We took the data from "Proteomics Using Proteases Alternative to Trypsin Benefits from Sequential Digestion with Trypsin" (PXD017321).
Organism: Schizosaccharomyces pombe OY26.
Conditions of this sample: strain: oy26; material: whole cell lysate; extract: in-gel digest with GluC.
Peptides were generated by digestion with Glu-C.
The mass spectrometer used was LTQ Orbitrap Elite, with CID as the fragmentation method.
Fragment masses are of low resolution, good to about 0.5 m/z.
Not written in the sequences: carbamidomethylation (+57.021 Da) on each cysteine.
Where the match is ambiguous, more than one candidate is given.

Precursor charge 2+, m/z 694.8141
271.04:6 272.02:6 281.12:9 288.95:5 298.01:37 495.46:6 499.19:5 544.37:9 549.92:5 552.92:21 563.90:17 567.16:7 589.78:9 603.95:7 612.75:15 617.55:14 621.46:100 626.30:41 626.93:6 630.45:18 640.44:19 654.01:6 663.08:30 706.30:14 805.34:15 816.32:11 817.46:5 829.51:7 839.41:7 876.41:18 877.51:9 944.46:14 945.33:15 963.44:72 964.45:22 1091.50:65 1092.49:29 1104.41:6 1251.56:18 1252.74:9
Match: HCKSAVRSAEDE
Estimated confidence: 0.99
Mods: only the fixed ones; Chemical formula: C54H89N19O22S; Intensity explained: 68%; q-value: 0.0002; Precursor neutral mass: 1387.614 Da
Fragment assignments:
271.04 6 unknown
272.02 6 unknown
281.12 9 unknown
288.95 5 unknown
298.01 37 b2
495.46 6 unknown
499.19 5 b9++
544.37 9 unknown
549.92 5 unknown
552.92 21 unknown
563.90 17 b10++
567.16 7 b5-NH3
589.78 9 unknown
603.95 7 unknown
612.75 15 unknown
617.55 14 unknown
621.46 100 b11++
626.30 41 y11++
626.93 6 unknown
630.45 18 unknown
640.44 19 unknown
654.01 6 unknown
663.08 30 unknown
706.30 14 y6
805.34 15 y7
816.32 11 unknown
817.46 5 unknown
829.51 7 unknown
839.41 7 b7
876.41 18 y8
877.51 9 y8 isotope
944.46 14 unknown
945.33 15 y9-H2O
963.44 72 y9
964.45 22 y9 isotope
1091.50 65 y10
1092.49 29 y10 isotope
1104.41 6 unknown
1251.56 18 y11
1252.74 9 y11 isotope